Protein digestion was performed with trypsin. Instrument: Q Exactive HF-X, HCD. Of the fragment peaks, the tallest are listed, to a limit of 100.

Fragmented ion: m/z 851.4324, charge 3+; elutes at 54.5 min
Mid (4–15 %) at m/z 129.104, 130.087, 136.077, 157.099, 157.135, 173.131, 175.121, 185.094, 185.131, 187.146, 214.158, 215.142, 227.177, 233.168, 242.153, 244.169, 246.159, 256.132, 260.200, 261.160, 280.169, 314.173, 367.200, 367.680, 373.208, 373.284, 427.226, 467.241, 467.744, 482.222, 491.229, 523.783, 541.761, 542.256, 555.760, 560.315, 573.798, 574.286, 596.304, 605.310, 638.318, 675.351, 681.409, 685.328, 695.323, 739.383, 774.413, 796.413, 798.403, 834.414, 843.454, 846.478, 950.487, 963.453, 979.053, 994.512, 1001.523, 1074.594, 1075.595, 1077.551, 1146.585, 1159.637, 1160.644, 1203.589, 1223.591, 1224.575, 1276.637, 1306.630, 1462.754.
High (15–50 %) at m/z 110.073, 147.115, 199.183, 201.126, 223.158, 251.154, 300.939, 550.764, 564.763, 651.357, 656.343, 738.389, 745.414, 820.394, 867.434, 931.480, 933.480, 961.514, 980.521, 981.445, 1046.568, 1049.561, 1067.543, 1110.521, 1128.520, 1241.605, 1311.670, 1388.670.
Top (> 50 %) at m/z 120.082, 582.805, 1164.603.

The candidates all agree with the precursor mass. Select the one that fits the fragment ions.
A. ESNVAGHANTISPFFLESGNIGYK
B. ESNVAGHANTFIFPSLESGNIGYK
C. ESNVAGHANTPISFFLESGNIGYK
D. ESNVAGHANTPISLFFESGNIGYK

B, that is, ESNVAGHANTFIFPSLESGNIGYK. The b and y ions that match come to 10 for A, 19 for B, 10 for C and 9 for D.

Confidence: 99%
Annotation:
110.07 → immonium H
120.08 → immonium F
129.10 → y1-H2O
130.09 → y1-NH3
136.08 → immonium Y
147.12 → y1
157.10 → internal-PS-CO
173.13 → internal-SL-CO
185.09 → internal-PS
201.13 → internal-SL
367.20 → y3
427.23 → internal-PSLE
482.22 → b10-H2O^2
491.23 → b10^2
555.76 → b11-H2O^2
564.76 → b11^2
573.80 → y11-H2O^2
574.29 → y11-NH3^2
582.81 → y11^2
651.36 → y6
656.34 → y12^2
695.32 → b7
738.39 → y7
834.41 → b16-H2O^2
867.43 → y8
963.45 → b10-H2O
980.52 → y9
981.45 → b10
1067.54 → y10
1110.52 → b11-H2O
1128.52 → b11
1146.59 → y11-H2O
1164.60 → y11
1203.59 → b23^2
1223.59 → b12-H2O
1224.58 → b12-NH3
1241.61 → b12
1276.64 → precursor^2
1311.67 → y12
1388.67 → b13